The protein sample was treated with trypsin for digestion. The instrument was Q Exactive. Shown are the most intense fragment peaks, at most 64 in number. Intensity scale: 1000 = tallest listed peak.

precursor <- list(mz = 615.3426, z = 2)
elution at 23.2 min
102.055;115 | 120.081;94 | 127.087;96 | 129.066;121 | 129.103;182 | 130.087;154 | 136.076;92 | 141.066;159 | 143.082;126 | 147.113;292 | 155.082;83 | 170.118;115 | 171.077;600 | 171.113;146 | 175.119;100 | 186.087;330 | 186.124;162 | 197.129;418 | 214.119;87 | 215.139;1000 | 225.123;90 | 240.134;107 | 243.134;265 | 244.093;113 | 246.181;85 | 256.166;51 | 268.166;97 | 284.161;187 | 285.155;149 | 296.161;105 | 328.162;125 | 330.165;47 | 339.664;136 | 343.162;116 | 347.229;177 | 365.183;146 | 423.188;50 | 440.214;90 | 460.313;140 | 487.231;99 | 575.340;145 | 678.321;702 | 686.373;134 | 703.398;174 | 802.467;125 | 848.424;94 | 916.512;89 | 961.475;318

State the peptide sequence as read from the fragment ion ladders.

Precursor neutral mass is 1228.671 Da (m/z 615.3426, charge state 2+).

y ladder, read from the C-terminal end, beginning with water plus a proton (19.018):
y1 147.113: +128.095 = K
y2 246.181: +99.068 = V
y3 347.229: +101.048 = T
y4 460.313: +113.084 = L/I
y5 575.340: +115.027 = D
y6 703.398: +128.058 = Q
y7 802.467: +99.069 = V
y8 916.512: +114.045 = N
Difference between MH+ and the last y ion: 313.17 = a stretch that the mass alone does not identify

Reading, N- to C-terminus: [gap 313.17]NVQDLTVK (unresolved stretches are given as masses). Read L as L or I.

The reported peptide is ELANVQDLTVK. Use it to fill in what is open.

ELA weighs 313.164, for the gap of 313.17.
Calculated mass 1228.666 Da; observed 1228.671 Da.

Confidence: 0.99
Interpreted peaks:
a1 102.06
y1-H2O 129.10
y1-NH3 130.09
y1 147.11
a2 215.14
b2-H2O 225.12
b2 243.13
y2 246.18
internal-ANV 285.16
b3-H2O 296.16
internal-DLT 330.17
internal-VQD 343.16
y3 347.23
y4 460.31
y5 575.34
y6-NH3 686.37
y6 703.40
y7 802.47
y8 916.51